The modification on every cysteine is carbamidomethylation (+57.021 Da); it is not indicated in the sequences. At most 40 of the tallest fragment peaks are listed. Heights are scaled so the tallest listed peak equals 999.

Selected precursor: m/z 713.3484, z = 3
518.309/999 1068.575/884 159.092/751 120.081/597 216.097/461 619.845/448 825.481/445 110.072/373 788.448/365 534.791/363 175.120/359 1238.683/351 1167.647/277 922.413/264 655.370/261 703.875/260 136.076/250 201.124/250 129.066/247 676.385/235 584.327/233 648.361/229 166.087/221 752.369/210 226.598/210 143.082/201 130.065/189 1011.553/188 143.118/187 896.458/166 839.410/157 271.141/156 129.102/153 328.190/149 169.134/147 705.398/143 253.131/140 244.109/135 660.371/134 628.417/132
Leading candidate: AGSMDNGD(-h2o)GIAVGWLGHPVFR
How sure: tentative
Runners-up: AGSMD(-h2o)NGDGIAVGWLGHPVFR [tentative]
Protein: Photosystem II CP47 reaction center protein (psbB, P56777); Taxon: Arabidopsis thaliana; Precursor neutral mass: 2137.023 Da
Ion assignments, taking the likeliest candidate:
175.120 y1
518.309 y4
655.370 y5
328.190 y5++
825.481 y7
1011.553 y8
1068.575 y9
534.791 y9++
1167.647 y10
584.327 y10++
1238.683 y11
619.845 y11++
676.385 y12++
896.458 y17++
129.066 b2
216.097 b3
244.109 int. GW
110.072 Imm-H
120.081 Imm-F
159.092 Imm-W

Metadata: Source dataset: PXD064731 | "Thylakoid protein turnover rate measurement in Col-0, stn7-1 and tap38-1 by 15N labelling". Origin (species): Arabidopsis thaliana. Conditions of this sample: strain: Col-0; genotype: wild type; treatment: 15N metabolic labelling. The enzyme used for digestion was trypsin. The spectra come from Orbitrap Exploris 240, and fragmentation was by HCD.